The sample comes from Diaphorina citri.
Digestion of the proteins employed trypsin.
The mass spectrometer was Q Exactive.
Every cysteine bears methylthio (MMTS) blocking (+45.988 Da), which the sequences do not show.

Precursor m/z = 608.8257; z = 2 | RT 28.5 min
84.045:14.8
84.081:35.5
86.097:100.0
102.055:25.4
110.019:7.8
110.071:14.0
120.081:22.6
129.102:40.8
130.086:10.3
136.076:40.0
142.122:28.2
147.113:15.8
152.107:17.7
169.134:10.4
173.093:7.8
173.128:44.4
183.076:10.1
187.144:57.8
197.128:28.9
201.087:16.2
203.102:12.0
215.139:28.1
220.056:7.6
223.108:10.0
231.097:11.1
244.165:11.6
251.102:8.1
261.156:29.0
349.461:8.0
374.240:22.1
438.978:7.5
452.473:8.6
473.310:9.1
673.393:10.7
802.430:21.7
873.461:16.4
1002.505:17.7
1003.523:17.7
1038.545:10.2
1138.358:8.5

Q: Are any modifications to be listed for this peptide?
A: No modifications to list.

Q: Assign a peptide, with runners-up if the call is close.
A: LTEAEEAVLNK
P(correct): 0.99

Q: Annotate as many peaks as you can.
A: L/I immonium at 86.097, a2 at 187.144, y1-H2O at 129.102, K-NH3 immonium at 84.081, y2 at 261.156, b2-H2O at 197.128, b2 at 215.139, E immonium at 102.055, y3 at 374.240, y7 at 802.430, y9 at 1002.505, y8 at 873.461, int(EA) at 201.087, y1 at 147.113, E-H2O immonium at 84.045, int(TE-CO) at 203.102, int(TE) at 231.097, y6 at 673.393, y1-NH3 at 130.086, int(EA-H2O) at 183.076, y4 at 473.310, int(EA-CO) at 173.093